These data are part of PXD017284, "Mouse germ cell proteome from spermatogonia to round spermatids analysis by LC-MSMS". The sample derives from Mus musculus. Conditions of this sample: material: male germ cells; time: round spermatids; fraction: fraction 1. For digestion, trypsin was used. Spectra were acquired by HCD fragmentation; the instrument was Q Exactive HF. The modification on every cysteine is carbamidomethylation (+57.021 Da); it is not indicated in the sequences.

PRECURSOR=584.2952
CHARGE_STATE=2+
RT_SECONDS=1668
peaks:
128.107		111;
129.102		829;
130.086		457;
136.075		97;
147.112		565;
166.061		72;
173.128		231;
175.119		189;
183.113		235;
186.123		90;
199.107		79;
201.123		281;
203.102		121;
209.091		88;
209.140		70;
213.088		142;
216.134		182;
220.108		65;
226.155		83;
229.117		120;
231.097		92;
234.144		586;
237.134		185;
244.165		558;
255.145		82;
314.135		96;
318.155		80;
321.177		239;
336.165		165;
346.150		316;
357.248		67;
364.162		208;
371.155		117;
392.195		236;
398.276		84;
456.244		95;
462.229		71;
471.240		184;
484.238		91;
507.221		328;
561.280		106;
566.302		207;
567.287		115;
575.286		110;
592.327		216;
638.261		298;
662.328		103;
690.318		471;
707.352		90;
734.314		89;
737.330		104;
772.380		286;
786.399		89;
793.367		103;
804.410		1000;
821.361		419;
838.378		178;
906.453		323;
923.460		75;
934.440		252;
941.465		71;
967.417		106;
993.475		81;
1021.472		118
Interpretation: RFEQEMLSK 99%
Modifications: none; Chemical formula: C50H82N14O16S; Mass error: +0.4 ppm; Intensity explained: 36%; Bonds covered: 5 of 8; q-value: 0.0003; From protein: STE20-like serine/threonine-protein kinase (Slk, O54988); Position in protein: 860-868; Neutral mass: 1166.576 Da
Matched peaks: y1-H2O 129.102; y1-NH3 130.086; y1 147.112; y2-H2O 216.134; y2 234.144; b4 561.280; precursor-H2O^2 575.286; a5 662.328; b5 690.318; a6 793.367; b6 821.361; a7 906.453; b7 934.440; y8-H2O 993.475; b8 1021.472